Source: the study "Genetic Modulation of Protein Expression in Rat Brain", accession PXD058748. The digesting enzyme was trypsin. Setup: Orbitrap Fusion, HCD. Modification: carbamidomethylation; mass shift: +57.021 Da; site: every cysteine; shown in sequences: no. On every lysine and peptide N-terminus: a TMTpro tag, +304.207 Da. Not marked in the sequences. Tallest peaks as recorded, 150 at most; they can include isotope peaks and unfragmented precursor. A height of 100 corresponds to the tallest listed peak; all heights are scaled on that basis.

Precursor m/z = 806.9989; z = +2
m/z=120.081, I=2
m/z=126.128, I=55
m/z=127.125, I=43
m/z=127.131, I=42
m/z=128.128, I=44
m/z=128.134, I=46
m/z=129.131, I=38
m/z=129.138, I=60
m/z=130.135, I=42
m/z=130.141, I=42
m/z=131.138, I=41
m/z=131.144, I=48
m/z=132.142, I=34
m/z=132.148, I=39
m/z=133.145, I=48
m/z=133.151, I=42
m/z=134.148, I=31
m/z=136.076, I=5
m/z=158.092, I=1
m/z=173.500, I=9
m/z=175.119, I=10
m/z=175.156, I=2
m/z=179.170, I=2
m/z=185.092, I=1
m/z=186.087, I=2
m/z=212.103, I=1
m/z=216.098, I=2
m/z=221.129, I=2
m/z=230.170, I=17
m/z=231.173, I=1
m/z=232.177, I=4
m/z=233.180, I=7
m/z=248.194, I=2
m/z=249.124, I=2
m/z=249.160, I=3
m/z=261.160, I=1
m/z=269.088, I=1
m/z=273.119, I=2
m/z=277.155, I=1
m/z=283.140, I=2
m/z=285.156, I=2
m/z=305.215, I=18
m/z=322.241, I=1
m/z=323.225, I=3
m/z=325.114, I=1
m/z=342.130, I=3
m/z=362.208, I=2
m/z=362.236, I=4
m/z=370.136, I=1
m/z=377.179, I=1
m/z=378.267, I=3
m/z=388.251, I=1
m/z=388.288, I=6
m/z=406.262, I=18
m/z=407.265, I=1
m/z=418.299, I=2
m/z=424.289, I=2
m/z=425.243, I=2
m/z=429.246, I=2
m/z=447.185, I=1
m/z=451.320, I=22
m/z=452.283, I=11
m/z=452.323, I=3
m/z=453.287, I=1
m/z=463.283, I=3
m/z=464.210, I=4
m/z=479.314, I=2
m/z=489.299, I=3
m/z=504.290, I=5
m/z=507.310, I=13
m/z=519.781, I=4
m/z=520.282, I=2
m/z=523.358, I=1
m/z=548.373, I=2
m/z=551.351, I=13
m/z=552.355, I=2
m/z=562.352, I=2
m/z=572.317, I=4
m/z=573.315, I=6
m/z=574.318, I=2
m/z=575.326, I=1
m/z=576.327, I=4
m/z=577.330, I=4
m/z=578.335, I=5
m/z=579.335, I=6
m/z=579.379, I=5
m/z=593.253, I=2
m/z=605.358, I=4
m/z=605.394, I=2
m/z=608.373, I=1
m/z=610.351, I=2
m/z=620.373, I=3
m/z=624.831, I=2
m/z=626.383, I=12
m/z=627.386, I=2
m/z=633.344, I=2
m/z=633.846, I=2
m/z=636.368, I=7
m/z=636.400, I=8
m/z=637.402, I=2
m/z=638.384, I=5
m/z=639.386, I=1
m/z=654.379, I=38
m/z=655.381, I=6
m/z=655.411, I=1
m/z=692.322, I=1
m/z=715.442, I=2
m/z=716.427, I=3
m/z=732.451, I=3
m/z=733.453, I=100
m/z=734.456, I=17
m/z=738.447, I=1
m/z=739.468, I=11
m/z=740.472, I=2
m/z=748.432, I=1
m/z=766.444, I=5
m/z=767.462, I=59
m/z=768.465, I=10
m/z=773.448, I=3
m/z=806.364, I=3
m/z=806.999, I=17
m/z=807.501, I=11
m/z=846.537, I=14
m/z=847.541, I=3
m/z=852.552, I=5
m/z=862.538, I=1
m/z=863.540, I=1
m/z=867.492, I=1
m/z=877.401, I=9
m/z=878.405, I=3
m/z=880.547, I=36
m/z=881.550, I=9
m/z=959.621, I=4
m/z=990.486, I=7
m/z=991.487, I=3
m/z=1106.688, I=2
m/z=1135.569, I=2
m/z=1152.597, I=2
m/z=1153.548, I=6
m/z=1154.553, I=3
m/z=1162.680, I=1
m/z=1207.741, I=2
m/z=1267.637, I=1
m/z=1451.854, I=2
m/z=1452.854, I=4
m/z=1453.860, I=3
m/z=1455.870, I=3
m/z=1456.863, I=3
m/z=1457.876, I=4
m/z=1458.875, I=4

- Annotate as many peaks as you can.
  451.320: y1, 579.379: y2, 636.400: y3, 733.453: y4, 846.537: y5, 959.621: y6, 1106.688: y7, 1207.741: y8, 406.262: b1, 507.310: b2, 654.379: b3, 767.462: b4, 880.547: b5, 1162.680: b8, 562.352: y2-NH3, 715.442: y4-H2O, 716.427: y4-NH3, 489.299: b2-H2O, 636.368: b3-H2O, 862.538: b5-H2O, 378.267: a1, 479.314: a2, 626.383: a3, 739.468: a4, 852.552: a5, 806.999: prec 2+, 158.092: int GQ-CO, 186.087: int GQ, 221.129: int TF-CO, 249.124: int TF, 261.160: int FL, 283.140: int PGQ, 362.208: int TFL, 120.081: imm(F), 305.215: cleaved tag, 126.128: reporter, 127.125: reporter, 127.131: reporter, 128.128: reporter, 128.134: reporter, 129.131: reporter, 129.138: reporter, 130.135: reporter, 130.141: reporter, 131.138: reporter, 131.144: reporter, 132.142: reporter, 132.148: reporter, 133.145: reporter, 133.151: reporter, 134.148: reporter, 407.265: b1 13C, 452.323: y1 13C, 627.386: a3 13C, 637.402: y3 13C, 655.381: b3 13C, 734.456: y4 13C, 740.472: a4 13C, 768.465: b4 13C, 807.501: prec 2+ 13C, 847.541: y5 13C, 863.540: b5-H2O 13C, 881.550: b5 13C

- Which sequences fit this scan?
  TTFLLPGQK (near certain)

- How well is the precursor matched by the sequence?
  With a calculated m/z of 806.9995, the error comes to -0.8 ppm.

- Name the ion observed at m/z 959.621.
  m/z 959.621 = y6; the last 6 residues (LLPGQK), charge 1+.